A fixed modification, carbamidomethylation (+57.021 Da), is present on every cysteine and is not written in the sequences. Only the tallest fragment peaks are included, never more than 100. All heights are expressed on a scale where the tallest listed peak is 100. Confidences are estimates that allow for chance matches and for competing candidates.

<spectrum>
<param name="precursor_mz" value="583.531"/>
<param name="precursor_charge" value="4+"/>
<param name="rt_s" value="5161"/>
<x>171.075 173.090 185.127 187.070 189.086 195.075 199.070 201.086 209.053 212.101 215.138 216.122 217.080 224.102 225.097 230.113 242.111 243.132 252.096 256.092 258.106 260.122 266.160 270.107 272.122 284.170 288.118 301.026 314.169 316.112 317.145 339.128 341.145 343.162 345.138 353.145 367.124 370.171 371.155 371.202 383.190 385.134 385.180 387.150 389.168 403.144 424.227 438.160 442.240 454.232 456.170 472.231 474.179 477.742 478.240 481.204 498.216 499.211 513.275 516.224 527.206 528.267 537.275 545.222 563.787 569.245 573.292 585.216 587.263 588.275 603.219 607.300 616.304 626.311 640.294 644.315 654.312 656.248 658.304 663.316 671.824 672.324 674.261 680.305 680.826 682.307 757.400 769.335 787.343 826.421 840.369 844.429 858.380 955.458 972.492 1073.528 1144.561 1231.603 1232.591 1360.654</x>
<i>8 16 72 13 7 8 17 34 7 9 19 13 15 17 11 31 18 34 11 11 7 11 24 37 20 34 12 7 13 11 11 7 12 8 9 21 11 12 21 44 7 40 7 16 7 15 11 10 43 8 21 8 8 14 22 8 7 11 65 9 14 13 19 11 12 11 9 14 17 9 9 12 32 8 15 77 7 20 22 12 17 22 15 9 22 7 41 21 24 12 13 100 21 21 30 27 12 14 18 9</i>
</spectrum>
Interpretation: ALEGTDAEAIESATQSLMAASHK (0.99)
Modifications: none | Formula: C96H159N27O38S | Calculated monoisotopic mass: 2330.1060 Da | Backbone bonds with an ion: 19 of 22 | From protein: Chaperone protein DnaK (dnaK, A0A0K2GDF1) | Residues: 570-592 | Organism: Nitrospira moscoviensis
Fragment assignments: 844.429 is y8, 644.315 is y6, 185.127 is b2, 513.275 is y5, 371.202 is y3, 442.240 is y4, 757.400 is y7, 270.107 is internal EGT-H2O, 201.086 is internal AE, 243.132 is internal LE, 284.170 is y2, 616.304 is y12²⁺, 230.113 is internal TQ, 972.492 is y9, 1073.528 is y10, 787.343 is b8, 266.160 is y2-H2O, 680.826 is y13²⁺, 672.324 is y13-H2O²⁺ iso1, 658.304 is b7, 478.240 is y9-NH3²⁺, 769.335 is b8-H2O, 858.380 is b9, 955.458 is y9-NH3, 272.122 is internal AEA, 215.138 is internal LE-CO, 537.275 is y10²⁺, 242.111 is internal SAT-H2O, 671.824 is y13-H2O²⁺, 587.263 is b6, 199.070 is internal TD-H2O, 173.090 is internal AT, 387.150 is internal DAEA, 217.080 is internal TD, 403.144 is internal EGTD, 640.294 is b7-H2O, 1231.603 is y12, 477.742 is y9-H2O²⁺, 528.267 is y10-H2O²⁺, 314.169 is b3, 187.070 is internal EG, 840.369 is b9-H2O, 1144.561 is y11, 288.118 is internal EGT, 607.300 is y12-H2O²⁺, 563.787 is y11-H2O²⁺, 826.421 is y8-H2O, 316.112 is internal DAE, 424.227 is y4-H2O, 225.097 is internal SH, 260.122 is internal SAT, 317.145 is internal TQS, 212.101 is internal TQ-H2O, 1360.654 is y13, 345.138 is internal GTDA, 626.311 is y6-H2O, 454.232 is b5-H2O, 654.312 is y19³⁺, 189.086 is internal TD-CO, 389.168 is internal ESAT

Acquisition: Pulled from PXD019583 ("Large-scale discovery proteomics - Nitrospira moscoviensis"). Sample organism: Nitrospira moscoviensis. Sample conditions: run type: fraction series; strain: M-1; genome: NZ_CP011801.1; material: cells; medium: NOB mineral salts medium with nitrite; setting: membrane bioreactor, steady state; extract: soluble protein fraction, high pH reversed-phase fractionated; fraction: high pH fraction 5. The digest was prepared with trypsin. Spectrometer: Q Exactive.